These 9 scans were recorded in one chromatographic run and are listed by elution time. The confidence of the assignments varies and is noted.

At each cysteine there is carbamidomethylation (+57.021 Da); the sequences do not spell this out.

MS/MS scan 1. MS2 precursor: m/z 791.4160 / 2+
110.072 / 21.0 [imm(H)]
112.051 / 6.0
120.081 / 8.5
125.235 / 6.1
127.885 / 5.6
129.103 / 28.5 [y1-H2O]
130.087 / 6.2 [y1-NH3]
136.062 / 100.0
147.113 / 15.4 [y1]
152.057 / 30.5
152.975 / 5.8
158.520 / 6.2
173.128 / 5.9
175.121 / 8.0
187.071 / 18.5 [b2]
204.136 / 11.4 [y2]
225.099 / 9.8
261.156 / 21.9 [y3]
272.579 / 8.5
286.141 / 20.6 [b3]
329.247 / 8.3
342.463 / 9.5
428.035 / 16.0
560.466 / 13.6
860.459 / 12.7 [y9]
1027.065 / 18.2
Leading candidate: GEVVSHIASDNVLGGK, probability 0.90
Precursor mass error: +1.0 ppm
Residues whose order the peaks leave open: G1-E2, V4-I7, A8-L13

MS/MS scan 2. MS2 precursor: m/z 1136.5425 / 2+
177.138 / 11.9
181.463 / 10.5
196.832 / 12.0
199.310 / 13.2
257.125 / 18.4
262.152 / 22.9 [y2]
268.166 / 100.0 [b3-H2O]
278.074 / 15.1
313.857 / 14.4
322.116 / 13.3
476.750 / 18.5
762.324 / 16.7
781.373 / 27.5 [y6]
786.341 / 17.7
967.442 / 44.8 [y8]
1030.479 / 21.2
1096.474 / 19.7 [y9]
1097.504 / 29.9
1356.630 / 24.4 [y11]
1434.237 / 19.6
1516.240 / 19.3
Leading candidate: ATIVNAGSSDFLEGEQVEYSR, probability 0.90
Precursor mass error: +2.2 ppm
Residues whose order the peaks leave open: A1-D10, F11-L12, G14-E15, Q16-Y19, S20-R21

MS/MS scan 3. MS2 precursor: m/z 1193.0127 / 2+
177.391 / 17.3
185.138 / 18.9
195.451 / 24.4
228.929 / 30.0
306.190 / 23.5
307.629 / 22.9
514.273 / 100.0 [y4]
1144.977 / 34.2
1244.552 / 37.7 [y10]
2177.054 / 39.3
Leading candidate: DYHDNFTTFSAEEWQPQNR, probability 0.60

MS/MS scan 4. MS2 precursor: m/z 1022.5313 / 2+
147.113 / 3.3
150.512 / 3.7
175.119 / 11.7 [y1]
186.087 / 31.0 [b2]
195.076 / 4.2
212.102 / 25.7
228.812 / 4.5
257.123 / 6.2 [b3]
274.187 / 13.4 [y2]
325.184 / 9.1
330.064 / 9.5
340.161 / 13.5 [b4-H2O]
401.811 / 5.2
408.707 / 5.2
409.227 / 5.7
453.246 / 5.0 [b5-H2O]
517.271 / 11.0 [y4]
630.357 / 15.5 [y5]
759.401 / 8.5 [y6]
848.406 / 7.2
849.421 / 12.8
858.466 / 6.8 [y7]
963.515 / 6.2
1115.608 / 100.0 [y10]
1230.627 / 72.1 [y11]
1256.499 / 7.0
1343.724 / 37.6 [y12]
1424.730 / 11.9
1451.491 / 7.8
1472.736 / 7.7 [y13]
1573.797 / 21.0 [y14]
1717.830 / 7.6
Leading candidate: GQATITEIDGTVVEINEVR, probability 0.99
Precursor mass error: -0.2 ppm
Residues whose order the peaks leave open: G1-Q2, T4-I5, G10-V12, N16-E17

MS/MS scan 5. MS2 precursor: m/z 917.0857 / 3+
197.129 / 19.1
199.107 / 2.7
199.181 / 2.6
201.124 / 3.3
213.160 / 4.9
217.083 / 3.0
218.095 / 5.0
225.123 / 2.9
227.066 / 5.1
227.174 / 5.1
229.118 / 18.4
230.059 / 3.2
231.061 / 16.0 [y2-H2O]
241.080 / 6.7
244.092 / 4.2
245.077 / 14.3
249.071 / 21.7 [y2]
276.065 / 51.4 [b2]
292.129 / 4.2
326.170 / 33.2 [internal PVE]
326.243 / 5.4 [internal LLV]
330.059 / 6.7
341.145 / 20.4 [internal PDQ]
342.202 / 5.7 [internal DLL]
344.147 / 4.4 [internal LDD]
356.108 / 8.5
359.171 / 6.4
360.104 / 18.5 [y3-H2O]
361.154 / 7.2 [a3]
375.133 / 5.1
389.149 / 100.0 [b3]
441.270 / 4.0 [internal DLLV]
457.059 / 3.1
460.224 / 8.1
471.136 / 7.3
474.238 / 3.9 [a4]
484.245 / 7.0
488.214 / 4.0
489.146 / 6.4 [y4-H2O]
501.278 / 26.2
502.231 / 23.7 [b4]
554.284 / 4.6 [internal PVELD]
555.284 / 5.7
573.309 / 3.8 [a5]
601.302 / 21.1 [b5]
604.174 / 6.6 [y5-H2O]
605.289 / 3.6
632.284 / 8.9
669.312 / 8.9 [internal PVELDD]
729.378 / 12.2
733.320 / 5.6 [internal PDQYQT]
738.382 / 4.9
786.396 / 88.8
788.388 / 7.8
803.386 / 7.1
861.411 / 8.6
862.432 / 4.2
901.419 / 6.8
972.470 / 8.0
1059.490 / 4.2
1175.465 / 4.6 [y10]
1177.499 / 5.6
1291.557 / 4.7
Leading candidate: CDLLVIKPDQYQTPVELDDEEDD, probability 0.90
Precursor mass error: +1.0 ppm
Residues whose order the peaks leave open: C1-D2, I6-T13, P14-E21

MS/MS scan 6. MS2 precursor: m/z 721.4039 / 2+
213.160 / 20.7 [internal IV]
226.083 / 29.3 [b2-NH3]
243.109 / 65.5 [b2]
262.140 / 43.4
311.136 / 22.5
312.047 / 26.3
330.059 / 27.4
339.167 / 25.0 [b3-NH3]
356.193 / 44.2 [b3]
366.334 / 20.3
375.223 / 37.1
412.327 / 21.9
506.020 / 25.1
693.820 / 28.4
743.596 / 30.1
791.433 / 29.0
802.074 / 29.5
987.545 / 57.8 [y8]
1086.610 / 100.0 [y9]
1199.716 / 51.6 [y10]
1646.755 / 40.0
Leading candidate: NQIVQLETILDR, probability 0.90
Precursor mass error: -0.3 ppm
Residues whose order the peaks leave open: N1-Q2, Q5-R12

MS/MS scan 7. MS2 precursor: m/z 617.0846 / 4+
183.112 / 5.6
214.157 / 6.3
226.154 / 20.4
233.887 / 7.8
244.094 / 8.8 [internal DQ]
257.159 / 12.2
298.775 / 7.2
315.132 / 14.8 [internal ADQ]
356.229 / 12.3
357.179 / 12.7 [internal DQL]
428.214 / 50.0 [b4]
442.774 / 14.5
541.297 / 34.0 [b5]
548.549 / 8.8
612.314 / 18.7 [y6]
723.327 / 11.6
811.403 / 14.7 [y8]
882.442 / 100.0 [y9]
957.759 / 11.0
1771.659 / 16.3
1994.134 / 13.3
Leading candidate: IADQLIVGGGIANTFIAAQGHDVGK, probability 0.60

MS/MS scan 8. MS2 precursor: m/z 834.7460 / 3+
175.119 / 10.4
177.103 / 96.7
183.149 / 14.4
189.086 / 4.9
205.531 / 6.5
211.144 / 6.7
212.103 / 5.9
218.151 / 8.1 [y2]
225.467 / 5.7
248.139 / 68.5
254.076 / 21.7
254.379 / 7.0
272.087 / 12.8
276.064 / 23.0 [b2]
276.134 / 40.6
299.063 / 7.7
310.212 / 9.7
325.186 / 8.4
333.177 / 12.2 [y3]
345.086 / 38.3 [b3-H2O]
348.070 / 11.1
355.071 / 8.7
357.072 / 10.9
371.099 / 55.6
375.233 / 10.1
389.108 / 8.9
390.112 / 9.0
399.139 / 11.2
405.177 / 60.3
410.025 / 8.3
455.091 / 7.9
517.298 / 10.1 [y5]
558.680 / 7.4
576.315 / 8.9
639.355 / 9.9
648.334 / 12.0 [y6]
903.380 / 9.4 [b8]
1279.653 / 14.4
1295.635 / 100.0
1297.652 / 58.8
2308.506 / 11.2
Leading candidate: DCSIAEINPLVVTGDGNVMALDAK, probability 0.90
Precursor mass error: +0.8 ppm
Residues whose order the peaks leave open: D1-C2, S3-N8, P9-V18, A20-L21, A23-K24

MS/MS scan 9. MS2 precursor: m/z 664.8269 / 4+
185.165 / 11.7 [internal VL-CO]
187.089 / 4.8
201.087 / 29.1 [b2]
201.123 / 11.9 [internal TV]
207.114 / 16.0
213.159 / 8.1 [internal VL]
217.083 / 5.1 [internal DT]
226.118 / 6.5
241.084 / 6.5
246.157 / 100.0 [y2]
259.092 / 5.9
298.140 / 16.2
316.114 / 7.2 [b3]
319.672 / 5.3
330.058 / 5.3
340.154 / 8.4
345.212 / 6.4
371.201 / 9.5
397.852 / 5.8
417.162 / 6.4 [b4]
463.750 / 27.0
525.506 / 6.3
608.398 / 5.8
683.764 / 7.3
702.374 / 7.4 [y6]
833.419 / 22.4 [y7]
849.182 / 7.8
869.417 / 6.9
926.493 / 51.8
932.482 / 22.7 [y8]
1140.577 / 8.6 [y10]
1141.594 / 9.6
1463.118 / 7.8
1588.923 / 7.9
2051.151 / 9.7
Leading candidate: AEDTVLVCGSFHTVAHVMEVIDAR, probability 0.90
Precursor mass error: -0.0 ppm
Residues whose order the peaks leave open: A1-E2, V5-V14, A15-H16, E19-D22, A23-R24

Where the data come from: Proteomics-type runs of Bacillus samples. Sample conditions: organism: Bacillus sp. Digestion of the proteins employed trypsin.